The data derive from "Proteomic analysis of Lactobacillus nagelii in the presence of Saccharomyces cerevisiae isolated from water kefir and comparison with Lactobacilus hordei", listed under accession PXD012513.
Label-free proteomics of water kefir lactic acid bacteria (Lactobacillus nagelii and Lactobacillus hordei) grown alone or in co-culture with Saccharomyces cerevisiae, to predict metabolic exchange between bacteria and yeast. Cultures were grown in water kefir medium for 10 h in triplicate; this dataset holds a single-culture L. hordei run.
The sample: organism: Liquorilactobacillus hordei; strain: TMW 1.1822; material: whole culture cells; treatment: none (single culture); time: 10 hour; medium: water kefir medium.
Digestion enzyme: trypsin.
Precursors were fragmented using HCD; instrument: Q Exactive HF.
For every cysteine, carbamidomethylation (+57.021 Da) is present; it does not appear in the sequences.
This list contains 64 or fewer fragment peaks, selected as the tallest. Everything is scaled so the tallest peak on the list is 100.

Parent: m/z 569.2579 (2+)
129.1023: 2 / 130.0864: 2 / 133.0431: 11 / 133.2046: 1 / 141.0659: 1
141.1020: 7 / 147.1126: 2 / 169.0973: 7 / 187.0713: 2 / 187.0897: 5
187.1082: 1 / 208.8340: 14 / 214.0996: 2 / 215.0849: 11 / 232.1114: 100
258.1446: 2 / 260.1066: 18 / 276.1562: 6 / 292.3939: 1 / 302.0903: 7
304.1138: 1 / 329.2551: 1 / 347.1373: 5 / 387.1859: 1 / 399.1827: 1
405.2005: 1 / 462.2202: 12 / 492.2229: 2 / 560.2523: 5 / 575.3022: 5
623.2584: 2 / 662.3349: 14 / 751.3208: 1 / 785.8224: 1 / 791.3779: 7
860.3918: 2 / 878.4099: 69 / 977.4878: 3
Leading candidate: CVSESLGEEK
Certainty: 0.99
Formula: C45H76N12O20S | Monoisotopic mass: 1136.5020 Da | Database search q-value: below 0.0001 | Taxon: Liquorilactobacillus hordei | Neutral mass: 1136.501 Da | Residues whose order the peaks leave open: none
Fragment ions: 129.1023 is y1-H2O+ | 130.0864 is y1-NH3+ | 133.0431 is a1+ | 147.1126 is y1+ | 169.0973 is int VS-H2O | 187.0713 is int GE | 187.1082 is int VS | 232.1114 is a2+ | 258.1446 is y2-H2O+ | 260.1066 is b2+ | 276.1562 is y2+ | 304.1138 is int SES | 347.1373 is b3+ | 387.1859 is y3-H2O+ | 405.2005 is y3+ | 462.2202 is y4+ | 560.2523 is parent-H2O++ | 575.3022 is y5+ | 662.3349 is y6+ | 791.3779 is y7+ | 860.3918 is y8-H2O+ | 878.4099 is y8+ | 977.4878 is y9+